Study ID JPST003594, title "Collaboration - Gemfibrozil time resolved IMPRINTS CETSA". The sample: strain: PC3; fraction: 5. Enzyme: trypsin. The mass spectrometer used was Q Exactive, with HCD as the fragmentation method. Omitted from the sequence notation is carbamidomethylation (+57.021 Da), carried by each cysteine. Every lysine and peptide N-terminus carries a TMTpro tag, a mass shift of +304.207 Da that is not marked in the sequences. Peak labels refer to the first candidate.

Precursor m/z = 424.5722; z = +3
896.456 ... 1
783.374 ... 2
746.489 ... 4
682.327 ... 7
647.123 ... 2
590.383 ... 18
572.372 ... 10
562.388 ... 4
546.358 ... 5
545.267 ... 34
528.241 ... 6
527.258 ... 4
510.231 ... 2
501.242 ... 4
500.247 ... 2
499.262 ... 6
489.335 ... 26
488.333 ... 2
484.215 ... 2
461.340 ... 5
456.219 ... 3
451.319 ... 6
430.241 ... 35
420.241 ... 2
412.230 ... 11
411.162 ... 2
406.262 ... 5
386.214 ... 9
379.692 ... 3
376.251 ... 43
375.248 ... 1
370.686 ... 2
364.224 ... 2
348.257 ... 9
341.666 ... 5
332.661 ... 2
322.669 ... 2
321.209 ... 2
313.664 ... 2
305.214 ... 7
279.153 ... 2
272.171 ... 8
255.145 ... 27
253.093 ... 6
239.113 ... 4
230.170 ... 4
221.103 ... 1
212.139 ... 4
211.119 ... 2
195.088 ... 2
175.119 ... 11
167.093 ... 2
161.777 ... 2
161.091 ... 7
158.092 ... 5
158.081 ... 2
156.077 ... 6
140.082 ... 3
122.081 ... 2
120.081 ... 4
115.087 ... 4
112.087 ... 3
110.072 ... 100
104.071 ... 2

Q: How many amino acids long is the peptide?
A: Peptide length = 9 residues.

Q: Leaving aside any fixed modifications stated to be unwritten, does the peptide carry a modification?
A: Yes, the peptide bears deamidation on N5.

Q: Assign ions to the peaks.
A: 110.072 immonium H, 112.087 immonium R-NH3, 158.092 y1-NH3, 175.119 y1, 211.119 internal TH-CO, 221.103 internal TH-H2O, 239.113 internal TH, 253.093 internal HN[Deamidated], 255.145 y2-NH3, 272.171 y2, 305.214 whole tag, 332.661 y6-H2O 2+, 341.666 y6 2+, 348.257 a1, 364.224 b4 2+, 376.251 b1, 411.162 internal THN[Deamidated]G, 412.230 y4-H2O, 430.241 y4, 461.340 a2, 489.335 b2, 527.258 y5-H2O, 528.241 y5-NH3, 545.267 y5, 562.388 a3, 572.372 b3-H2O, 590.383 b3, 682.327 y6, 783.374 y7, 896.456 y8

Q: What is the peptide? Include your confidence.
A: ALTHN[Deamidated]GTPR 99%

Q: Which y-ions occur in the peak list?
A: y1, y2, y4, y5, y6, y7 and y8.

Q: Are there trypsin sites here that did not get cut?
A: Missed cleavages: none.

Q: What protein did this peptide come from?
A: Ras-related GTP-binding protein C (RRAGC, Q9HB90), residues 388 to 396.